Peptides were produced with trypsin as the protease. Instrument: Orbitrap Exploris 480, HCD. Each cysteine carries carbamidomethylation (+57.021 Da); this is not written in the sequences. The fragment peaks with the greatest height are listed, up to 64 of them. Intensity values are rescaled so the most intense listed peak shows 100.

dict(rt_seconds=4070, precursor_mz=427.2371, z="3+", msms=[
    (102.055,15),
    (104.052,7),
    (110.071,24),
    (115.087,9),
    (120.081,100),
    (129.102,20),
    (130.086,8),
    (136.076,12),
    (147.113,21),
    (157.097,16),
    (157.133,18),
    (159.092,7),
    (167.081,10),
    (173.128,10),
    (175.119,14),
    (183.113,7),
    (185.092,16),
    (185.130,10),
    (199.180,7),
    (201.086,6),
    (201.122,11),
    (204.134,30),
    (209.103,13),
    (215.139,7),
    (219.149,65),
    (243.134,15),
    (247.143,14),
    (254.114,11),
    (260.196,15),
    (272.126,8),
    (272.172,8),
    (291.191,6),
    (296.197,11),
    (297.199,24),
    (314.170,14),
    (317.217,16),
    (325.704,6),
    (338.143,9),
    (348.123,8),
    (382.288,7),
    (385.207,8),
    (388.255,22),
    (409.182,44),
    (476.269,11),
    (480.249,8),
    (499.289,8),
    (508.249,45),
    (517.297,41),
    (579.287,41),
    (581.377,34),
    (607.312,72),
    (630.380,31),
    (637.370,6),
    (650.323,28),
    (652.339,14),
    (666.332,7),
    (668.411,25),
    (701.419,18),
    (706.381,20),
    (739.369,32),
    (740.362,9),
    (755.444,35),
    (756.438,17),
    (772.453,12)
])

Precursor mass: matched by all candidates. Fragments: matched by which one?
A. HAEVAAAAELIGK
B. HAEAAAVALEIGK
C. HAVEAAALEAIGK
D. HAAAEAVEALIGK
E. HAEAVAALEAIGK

The answer is E. Series b and y, matched ions: 11 for A, 8 for B, 12 for C, 6 for D and 14 for E.

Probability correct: 99%
Assignments:
102.055 → E immonium
110.071 → H immonium
129.102 → y1-H2O
130.086 → y1-NH3
147.113 → y1
204.134 → y2
209.103 → b2
314.170 → int(ALE)
317.217 → y3
338.143 → b3
385.207 → int(AALE)
388.255 → y4
409.182 → b4
499.289 → y5-H2O
508.249 → b5
517.297 → y5
579.287 → b6
630.380 → y6
650.323 → b7
701.419 → y7
772.453 → y8